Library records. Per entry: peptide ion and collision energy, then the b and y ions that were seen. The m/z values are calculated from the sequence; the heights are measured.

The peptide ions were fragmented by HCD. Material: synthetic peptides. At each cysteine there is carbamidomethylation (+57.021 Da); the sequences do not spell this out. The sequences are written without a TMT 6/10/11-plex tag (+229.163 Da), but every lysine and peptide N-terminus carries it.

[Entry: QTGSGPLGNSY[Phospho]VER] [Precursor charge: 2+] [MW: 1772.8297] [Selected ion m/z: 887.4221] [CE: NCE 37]
mass/charge Abundance Annotation
175.119 0.870 y1
304.162 0.160 y2
358.229 1.000 b1
403.230 0.100 y3
459.276 0.350 b2
516.298 0.240 b3
557.750 0.020 y9++
603.330 0.330 b4
646.260 0.050 y4
660.351 0.470 b5
733.292 0.110 y5
757.404 0.060 b6
870.488 0.290 b7
904.356 0.250 y7
927.510 0.140 b8
1017.440 0.030 y8
1041.553 0.140 b9
1114.493 0.140 y9
1128.585 0.070 b10
1171.514 0.140 y10
1258.546 0.090 y11
1315.568 0.120 y12
1371.614 0.030 b11
1416.615 0.170 y13
1470.683 0.020 b12
1599.725 0.120 b13

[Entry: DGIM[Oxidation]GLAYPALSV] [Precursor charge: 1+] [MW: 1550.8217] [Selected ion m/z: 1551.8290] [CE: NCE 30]
mass/charge Abundance Annotation
345.197 0.100 b1
402.219 0.010 b2
486.292 0.100 y5
515.303 0.090 b3
649.356 0.060 y6
662.338 0.090 b4
719.360 0.050 b5
832.444 0.260 b6
903.481 0.520 b7
1037.534 0.010 y10
1066.544 1.000 b8
1163.597 0.020 b9
1207.639 0.010 y12
1234.634 0.100 b10
1347.718 0.140 b11
1434.750 0.060 b12

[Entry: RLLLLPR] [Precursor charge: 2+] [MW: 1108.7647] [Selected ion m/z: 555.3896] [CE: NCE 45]
mass/charge Abundance Annotation
175.119 1.000 y1
272.172 0.649 y2
363.265 0.442 b4++
385.256 0.156 y3
386.271 0.468 b1
419.807 0.182 b5++
498.340 0.208 y4
499.355 0.169 b2
611.424 0.299 y5
612.439 0.520 b3
724.508 0.597 y6
725.523 0.883 b4
838.608 0.260 b5

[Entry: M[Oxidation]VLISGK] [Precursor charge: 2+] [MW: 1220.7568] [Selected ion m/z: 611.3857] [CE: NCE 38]
mass/charge Abundance Annotation
376.276 0.190 y1
377.206 0.350 b1
433.297 0.410 y2
476.274 0.180 b2
520.329 1.000 y3
589.358 0.200 b3
633.413 0.570 y4
702.442 0.110 b4
746.497 0.490 y5
789.474 0.030 b5
845.566 0.330 y6

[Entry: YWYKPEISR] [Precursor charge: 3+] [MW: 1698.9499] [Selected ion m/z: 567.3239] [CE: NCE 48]
mass/charge Abundance Annotation
175.119 1.000 y1
262.151 0.240 y2
375.235 0.250 y3
393.234 0.640 b1
504.278 0.050 y4
550.321 0.290 b4++
579.313 0.360 b2
601.330 0.390 y5
654.369 0.080 y8++
663.368 0.080 b6++
742.376 0.150 b3

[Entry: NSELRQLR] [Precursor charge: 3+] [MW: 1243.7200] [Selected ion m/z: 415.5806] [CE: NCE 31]
mass/charge Abundance Annotation
175.119 0.260 y1
286.685 0.010 y4++
288.203 0.050 y2
343.227 1.000 y5++
344.213 0.070 b1
415.240 0.510 b5++
431.245 0.170 b2
451.264 0.030 y7++
479.269 0.120 b6++
535.811 0.110 b7++
560.288 0.530 b3
673.372 0.040 b4

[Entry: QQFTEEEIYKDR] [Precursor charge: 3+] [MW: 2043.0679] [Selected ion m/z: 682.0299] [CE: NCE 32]
mass/charge Abundance Annotation
120.081 0.020 immonium F
175.119 0.560 y1
290.146 0.040 y2
358.229 0.150 b1
405.737 0.040 y4++
462.279 0.310 y5++
486.287 0.120 b2
526.801 0.230 y6++
591.322 0.260 y7++
633.356 0.100 b3
655.843 0.030 y8++
734.403 0.090 b4
779.901 0.110 y10++
843.930 0.260 y11++
863.446 0.160 b5
877.972 0.060 b10++
923.551 0.040 y5
935.485 1.000 b11++
992.489 0.150 b6
1052.594 0.020 y6
1121.531 0.220 b7
1181.636 0.040 y7
1234.615 0.040 b8
1310.679 0.020 y8
1558.795 0.020 y10

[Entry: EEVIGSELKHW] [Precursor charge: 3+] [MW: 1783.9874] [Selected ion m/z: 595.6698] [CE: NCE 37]
mass/charge Abundance Annotation
205.097 0.170 y1
342.156 0.340 y2
350.211 0.040 y3++
359.213 0.070 b1
406.753 0.050 y4++
471.274 0.020 y5++
488.255 0.420 b2
514.790 0.030 y6++
543.301 0.040 y7++
587.324 0.730 b3
599.843 0.020 y8++
649.377 0.010 y9++
699.414 0.240 y3
700.408 0.380 b4
722.427 1.000 b9++
757.429 0.250 b5
790.956 0.070 b10++
812.498 0.070 y4
844.461 0.160 b6
941.541 0.030 y5
973.504 0.300 b7
1028.573 0.030 y6
1085.594 0.130 y7
1086.588 0.140 b8
1198.678 0.030 y8

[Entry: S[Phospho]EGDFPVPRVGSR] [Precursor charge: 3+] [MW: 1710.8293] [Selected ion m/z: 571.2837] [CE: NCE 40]
mass/charge Abundance Annotation
175.119 0.150 y1
319.172 0.030 y3
336.201 0.120 y6++
397.169 0.020 b1
418.241 0.060 y4
434.262 0.110 y8++
507.796 1.000 y9++
583.233 0.010 b3
593.820 0.050 y11++
658.341 0.030 y12++
671.395 0.050 y6
698.260 0.150 b4
845.328 0.060 b5
867.516 0.010 y8

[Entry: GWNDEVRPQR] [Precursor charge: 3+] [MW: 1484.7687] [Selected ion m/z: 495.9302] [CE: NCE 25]
mass/charge Abundance Annotation
175.119 0.150 y1
200.619 0.020 y3++
287.192 0.020 b1
328.204 1.000 y5++
392.725 0.660 y6++
400.230 0.150 y3
450.238 0.010 y7++
473.271 0.030 b2
543.780 0.080 b7++
587.314 0.050 b3
600.299 0.020 y9++
656.336 0.200 b9++
702.341 0.410 b4
831.383 0.370 b5
930.452 0.010 b6